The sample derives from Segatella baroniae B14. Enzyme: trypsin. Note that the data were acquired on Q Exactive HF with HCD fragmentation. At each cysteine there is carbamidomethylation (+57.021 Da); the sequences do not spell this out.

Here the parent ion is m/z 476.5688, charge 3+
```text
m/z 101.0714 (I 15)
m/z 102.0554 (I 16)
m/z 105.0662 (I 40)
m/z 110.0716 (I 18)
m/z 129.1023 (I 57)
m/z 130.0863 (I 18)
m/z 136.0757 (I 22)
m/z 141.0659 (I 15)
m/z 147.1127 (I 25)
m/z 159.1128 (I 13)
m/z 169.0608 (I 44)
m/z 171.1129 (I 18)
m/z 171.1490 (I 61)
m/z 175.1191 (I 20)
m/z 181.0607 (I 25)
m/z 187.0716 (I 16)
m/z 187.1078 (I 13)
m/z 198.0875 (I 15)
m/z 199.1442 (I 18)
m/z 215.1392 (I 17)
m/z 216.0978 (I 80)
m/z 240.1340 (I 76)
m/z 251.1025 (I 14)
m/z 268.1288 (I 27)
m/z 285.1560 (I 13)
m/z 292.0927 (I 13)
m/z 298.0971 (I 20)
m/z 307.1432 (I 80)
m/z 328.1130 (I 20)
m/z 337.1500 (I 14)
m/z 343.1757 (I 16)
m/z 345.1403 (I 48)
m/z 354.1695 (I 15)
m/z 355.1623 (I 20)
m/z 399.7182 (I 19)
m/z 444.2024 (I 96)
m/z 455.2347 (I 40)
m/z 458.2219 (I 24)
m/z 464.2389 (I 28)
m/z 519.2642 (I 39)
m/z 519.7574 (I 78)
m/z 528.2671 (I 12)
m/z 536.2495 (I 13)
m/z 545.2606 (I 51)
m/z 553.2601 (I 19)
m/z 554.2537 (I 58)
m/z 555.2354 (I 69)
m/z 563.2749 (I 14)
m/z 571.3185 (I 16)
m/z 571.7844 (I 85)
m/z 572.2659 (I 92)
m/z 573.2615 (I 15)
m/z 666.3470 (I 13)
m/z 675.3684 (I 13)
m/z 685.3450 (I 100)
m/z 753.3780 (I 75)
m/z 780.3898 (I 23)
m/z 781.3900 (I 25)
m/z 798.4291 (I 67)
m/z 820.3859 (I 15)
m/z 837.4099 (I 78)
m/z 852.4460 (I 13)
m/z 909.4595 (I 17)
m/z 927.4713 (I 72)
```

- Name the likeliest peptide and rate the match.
  * EGVSQELIQHCK, probability 0.99

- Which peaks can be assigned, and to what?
  101.0714  Imm-Q
102.0554  a1
110.0716  Imm-H
129.1023  y1-H2O
130.0863  y1-NH3
147.1127  y1
159.1128  internal VS-CO
169.0608  b2-H2O
187.0716  b2
187.1078  internal VS
198.0875  internal SQ-H2O
216.0978  internal SQ
268.1288  b3-H2O
298.0971  internal HC
307.1432  y2
343.1757  y5²⁺
345.1403  internal SQE
355.1623  b4-H2O
399.7182  y6²⁺
444.2024  y3
455.2347  y7-H2O²⁺
458.2219  internal SQEL
464.2389  y7²⁺
519.2642  y8-H2O²⁺
519.7574  y8-NH3²⁺
528.2671  y8²⁺
554.2537  y4-H2O
555.2354  y4-NH3
563.2749  y9-NH3²⁺
571.7844  y9²⁺
572.2659  y4
685.3450  y5
798.4291  y6
909.4595  y7-H2O
927.4713  y7
Likely interfering peptide: IGNLDQYK, charge 2, m/z 475.75; its peaks: b2 171.1129, b3 285.1560, y4 553.2601, y5 666.3470, y6 780.3898, y7 837.4099